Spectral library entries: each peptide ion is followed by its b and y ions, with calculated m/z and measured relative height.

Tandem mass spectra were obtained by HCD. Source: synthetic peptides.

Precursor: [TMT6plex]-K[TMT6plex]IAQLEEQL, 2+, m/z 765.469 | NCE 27
699.9215 ... 100 b8++
635.8922 ... 47 b7++
571.3709 ... 27 b6++
506.8496 ... 11 b5++
260.1605 ... 8 y2+
450.3076 ... 8 b4++
1270.7771 ... 7 b7+
1141.7345 ... 6 b6+
771.5493 ... 5 b3+
587.4281 ... 4 b1+
899.6078 ... 4 b4+
389.2031 ... 3 y3+
1012.6919 ... 3 b5+
518.2457 ... 2 y4+
631.3297 ... 2 y5+
759.3883 ... 2 y6+
830.4254 ... 1 y7+

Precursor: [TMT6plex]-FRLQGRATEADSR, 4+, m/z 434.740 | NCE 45
262.1510 ... 100 y2+
175.1190 ... 28 y1+
377.2386 ... 11 b1+
377.1779 ... 8 y3+
448.2150 ... 8 y4+
267.1735 ... 7 b2++
416.2556 ... 6 b5++
577.2576 ... 5 y5+
387.7448 ... 4 b4++
329.8732 ... 3 b6+++
646.4238 ... 3 b3+
678.3053 ... 3 y6+
749.3424 ... 3 y7+
831.5038 ... 3 b5+
430.2490 ... 2 b9+++
323.7155 ... 1 b3++
644.8698 ... 1 b9++

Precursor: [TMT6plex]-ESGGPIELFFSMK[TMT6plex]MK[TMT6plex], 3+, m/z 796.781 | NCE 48
560.2878 ... 100 b4+
359.2128 ... 37 b1+
376.2757 ... 36 y1+
899.4672 ... 34 b7+
770.4246 ... 27 b6+
503.2663 ... 22 b3+
507.3162 ... 20 y2+
446.2448 ... 17 b2+
657.3405 ... 13 b5+
1012.5513 ... 7 b8+
864.5741 ... 4 y3+
995.6146 ... 3 y4+
1082.6466 ... 3 y5+
541.8270 ... 2 y5++
615.3611 ... 2 y6++
1159.6196 ... 2 b9+
1229.7151 ... 2 y6+
1306.6881 ... 1 b10+

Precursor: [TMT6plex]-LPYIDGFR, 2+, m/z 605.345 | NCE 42
379.2088 ... 100 y3+
343.2543 ... 53 b1+
867.4359 ... 43 y7+
175.1190 ... 38 y1+
603.3704 ... 19 b3+
831.4814 ... 9 b5+
440.3070 ... 5 b2+
494.2358 ... 5 y4+
888.5028 ... 5 b6+
607.3198 ... 4 y5+
716.4544 ... 4 b4+
770.3832 ... 4 y6+

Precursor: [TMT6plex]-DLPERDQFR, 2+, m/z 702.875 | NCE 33
530.7803 ... 100 y8++
450.2459 ... 28 y3+
345.1971 ... 21 b1+
955.5046 ... 19 b6+
175.1190 ... 13 y1+
458.2812 ... 8 b2+
684.3766 ... 8 b4+
1060.5535 ... 7 y8+
565.2729 ... 6 y4+
615.8195 ... 6 b8++
474.2383 ... 3 y7++
478.2560 ... 3 b6++
840.4777 ... 3 b5+
1230.6316 ... 3 b8+
721.3740 ... 2 y5+
947.4694 ... 2 y7+

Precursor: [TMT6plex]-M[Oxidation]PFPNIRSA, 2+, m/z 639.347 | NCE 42
901.4890 ... 100 y8+
657.3679 ... 39 y6+
377.2056 ... 35 b1+
621.3268 ... 15 b3+
804.4363 ... 11 y7+
177.0870 ... 10 y2+
333.1881 ... 9 y3+
446.2722 ... 9 y4+
832.4225 ... 6 b5+
560.3151 ... 4 y5+

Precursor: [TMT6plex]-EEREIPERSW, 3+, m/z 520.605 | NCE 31
674.3256 ... 100 y5+
601.3016 ... 53 y9++
443.7452 ... 31 b5++
359.2128 ... 29 b1+
387.2032 ... 28 b4++
556.7929 ... 28 b7++
787.4097 ... 23 y6+
322.6819 ... 22 b3++
488.2554 ... 22 b2+
536.7803 ... 20 y8++
337.6665 ... 15 y5++
916.4523 ... 15 y7+
205.0972 ... 14 y1+
292.1292 ... 11 y2+
448.2303 ... 11 y3+
577.2729 ... 7 y4+

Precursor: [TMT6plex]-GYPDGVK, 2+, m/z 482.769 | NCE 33
719.3562 ... 100 b5+
662.3347 ... 78 b4+
147.1128 ... 76 y1+
303.2027 ... 55 y3+
450.2550 ... 44 b2+
818.4246 ... 34 b6+
246.1812 ... 8 y2+
515.2824 ... 6 y5+

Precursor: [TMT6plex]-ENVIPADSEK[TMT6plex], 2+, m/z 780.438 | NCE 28
685.4082 ... 100 b4+
875.4672 ... 99 y6+
592.3503 ... 53 y3+
572.3242 ... 50 b3+
968.5250 ... 22 b7+
359.2128 ... 19 b1+
473.2557 ... 18 b2+
376.2757 ... 17 y1+
988.5513 ... 17 y7+
707.3773 ... 7 y4+
778.4144 ... 4 y5+
1087.6196 ... 4 y8+
1184.5996 ... 4 b9+
1201.6626 ... 4 y9+
438.2372 ... 3 y6++
505.3183 ... 3 y2+
853.4981 ... 2 b6+
1055.5570 ... 1 b8+

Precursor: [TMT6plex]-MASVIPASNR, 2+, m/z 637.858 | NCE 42
175.1190 ... 100 y1+
618.3483 ... 93 b4+
519.2798 ... 83 b3+
544.2838 ... 52 y5+
731.4323 ... 52 b5+
361.2107 ... 43 b1+
432.2478 ... 32 b2+
914.5054 ... 21 y9+
843.4683 ... 15 y8+
657.3679 ... 13 y6+
289.1619 ... 9 y2+
756.4363 ... 9 y7+
376.1939 ... 7 y3+
447.2310 ... 4 y4+
899.5222 ... 3 b7+